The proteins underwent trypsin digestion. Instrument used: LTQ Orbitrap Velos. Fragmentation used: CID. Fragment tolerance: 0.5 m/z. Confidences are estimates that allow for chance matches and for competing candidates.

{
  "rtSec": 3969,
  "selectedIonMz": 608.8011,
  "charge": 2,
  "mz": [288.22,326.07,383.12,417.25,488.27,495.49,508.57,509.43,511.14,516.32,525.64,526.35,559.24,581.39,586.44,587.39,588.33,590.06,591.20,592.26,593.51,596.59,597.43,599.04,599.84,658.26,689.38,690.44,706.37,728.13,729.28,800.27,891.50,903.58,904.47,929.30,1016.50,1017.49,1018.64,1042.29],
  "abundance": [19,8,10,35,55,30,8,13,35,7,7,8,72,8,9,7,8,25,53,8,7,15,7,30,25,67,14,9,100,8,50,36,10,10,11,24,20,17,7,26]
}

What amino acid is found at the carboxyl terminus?
R (arginine).

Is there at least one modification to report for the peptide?
Yes, it is modified: cyclisation to pyroglutamate on the N-terminus.

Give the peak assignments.
* 706.37 = y6
* 559.24 = y5
* 658.26 = b6
* 488.27 = y4
* 729.28 = b7
* 800.27 = b8
* 511.14 = b5
* 417.25 = y3
* 929.30 = b9
* 288.22 = y2
* 689.38 = y6-NH3
* 383.12 = b4
* 891.50 = y8
* 326.07 = b3

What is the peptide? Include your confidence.
[Gln->pyro-Glu]-QDVGQFAAEIR
Conf.: very strong
Lower-ranked matches: nothing close

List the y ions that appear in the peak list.
y2, y3, y4, y5, y6 and y8.

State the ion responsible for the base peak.
The identity of the m/z 706.37 peak is y6: the last 6 residues (FAAEIR), charge 1+.